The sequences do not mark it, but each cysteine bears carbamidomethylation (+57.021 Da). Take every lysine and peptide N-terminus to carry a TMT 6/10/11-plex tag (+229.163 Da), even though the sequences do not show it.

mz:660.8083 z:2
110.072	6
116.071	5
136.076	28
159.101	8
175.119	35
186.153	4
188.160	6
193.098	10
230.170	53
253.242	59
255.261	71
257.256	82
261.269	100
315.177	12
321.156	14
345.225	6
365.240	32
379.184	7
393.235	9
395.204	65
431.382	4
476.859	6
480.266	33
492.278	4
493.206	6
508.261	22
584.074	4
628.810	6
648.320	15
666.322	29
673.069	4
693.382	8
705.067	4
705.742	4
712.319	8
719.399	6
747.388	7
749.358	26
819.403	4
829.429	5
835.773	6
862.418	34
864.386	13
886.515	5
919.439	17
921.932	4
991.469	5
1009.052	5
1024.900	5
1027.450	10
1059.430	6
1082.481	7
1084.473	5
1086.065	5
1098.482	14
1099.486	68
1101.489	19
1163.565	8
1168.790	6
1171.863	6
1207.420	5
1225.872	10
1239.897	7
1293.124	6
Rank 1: YDM[+15.9949]GVDGYR
Conf.: 99%
Chemical formula: C54[13C]4H86N13[15N]O19S
Monoisotopic mass: 1319.6019 Da
Precursor mass error: +0.1 ppm
Bond coverage: 6 of 8
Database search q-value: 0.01
Observed mass: 1319.602 Da
Peak annotations:
110.072	6 unassigned
116.071	5 unassigned
136.076	28 imm. Y
159.101	8 unassigned
175.119	35 y1
186.153	4 unassigned
188.160	6 unassigned
193.098	10 unassigned
230.170	53 whole tag
253.242	59 unassigned
255.261	71 unassigned
257.256	82 unassigned
261.269	100 unassigned
315.177	12 unassigned
321.156	14 y2-NH3
345.225	6 unassigned
365.240	32 a1
379.184	7 unassigned
393.235	9 b1
395.204	65 y3
431.382	4 unassigned
476.859	6 unassigned
480.266	33 a2
492.278	4 unassigned
493.206	6 y4-NH3
508.261	22 b2
584.074	4 unassigned
628.810	6 p-CH4SO^2
648.320	15 b4-CH4SO
666.322	29 y6
673.069	4 unassigned
693.382	8 unassigned
705.067	4 unassigned
705.742	4 unassigned
712.319	8 b4
719.399	6 unassigned
747.388	7 b5-CH4SO
749.358	26 y7-CH4SO
819.403	4 unassigned
829.429	5 unassigned
835.773	6 unassigned
862.418	34 b6-CH4SO
864.386	13 y8-CH4SO
886.515	5 unassigned
919.439	17 b7-CH4SO
921.932	4 unassigned
991.469	5 unassigned
1009.052	5 unassigned
1024.900	5 unassigned
1027.450	10 unassigned
1059.430	6 unassigned
1082.481	7 unassigned
1084.473	5 unassigned
1086.065	5 unassigned
1098.482	14 unassigned
1099.486	68 unassigned
1101.489	19 unassigned
1163.565	8 unassigned
1168.790	6 unassigned
1171.863	6 unassigned
1207.420	5 unassigned
1225.872	10 unassigned
1239.897	7 unassigned
1293.124	6 unassigned

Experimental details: The sample material stems from Mytilus galloprovincialis. Protease: trypsin. Acquired on LTQ Orbitrap Elite.